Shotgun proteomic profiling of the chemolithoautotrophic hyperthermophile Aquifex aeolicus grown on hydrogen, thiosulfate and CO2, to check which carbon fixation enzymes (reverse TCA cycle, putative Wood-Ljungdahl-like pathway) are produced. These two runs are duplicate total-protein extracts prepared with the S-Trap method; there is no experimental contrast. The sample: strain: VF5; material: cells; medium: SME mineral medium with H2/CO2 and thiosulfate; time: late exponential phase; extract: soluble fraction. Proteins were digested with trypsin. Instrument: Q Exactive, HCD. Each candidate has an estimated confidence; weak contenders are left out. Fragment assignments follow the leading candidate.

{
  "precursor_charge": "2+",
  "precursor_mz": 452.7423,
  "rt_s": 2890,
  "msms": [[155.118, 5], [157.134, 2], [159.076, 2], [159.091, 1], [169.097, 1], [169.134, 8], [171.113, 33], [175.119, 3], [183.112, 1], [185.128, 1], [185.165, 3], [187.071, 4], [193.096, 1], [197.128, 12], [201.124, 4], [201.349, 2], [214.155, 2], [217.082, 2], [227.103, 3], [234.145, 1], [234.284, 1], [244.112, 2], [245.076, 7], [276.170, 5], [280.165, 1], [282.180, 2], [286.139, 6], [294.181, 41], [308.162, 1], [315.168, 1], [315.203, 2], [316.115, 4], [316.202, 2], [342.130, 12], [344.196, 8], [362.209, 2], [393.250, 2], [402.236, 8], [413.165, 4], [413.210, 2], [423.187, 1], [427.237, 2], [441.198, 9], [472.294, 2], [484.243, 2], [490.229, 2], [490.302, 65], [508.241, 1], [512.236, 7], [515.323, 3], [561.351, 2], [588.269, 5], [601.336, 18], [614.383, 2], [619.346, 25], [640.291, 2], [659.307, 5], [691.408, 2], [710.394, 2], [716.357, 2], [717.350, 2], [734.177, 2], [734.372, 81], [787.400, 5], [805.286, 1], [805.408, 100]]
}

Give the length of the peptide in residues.
Peptide length = 8 residues.

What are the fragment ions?
294.181 y2
393.250 y3
490.302 y4
619.346 y5
734.372 y6
805.408 y7
171.113 b2
286.139 b3
512.236 b5
276.170 y2-18
472.294 y4-18
601.336 y5-18
716.357 y6-18
717.350 y6-17
787.400 y7-18
484.243 a5
159.076 internal AD-28
169.134 internal PV-28
187.071 internal AD
197.128 internal PV
217.082 internal DE-28
227.103 internal EP
245.076 internal DE
316.115 internal ADE
342.130 internal DEP
344.196 internal PVF
413.165 internal ADEP
441.198 internal DEPV

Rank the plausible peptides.
#1 VADEPVFK | very strong, 99%

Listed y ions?
y2, y3, y4, y5, y6 and y7.

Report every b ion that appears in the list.
b2, b3 and b5.

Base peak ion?
The ion observed at m/z 805.408 is y7. It represents the last 7 residues (ADEPVFK), charge 1+.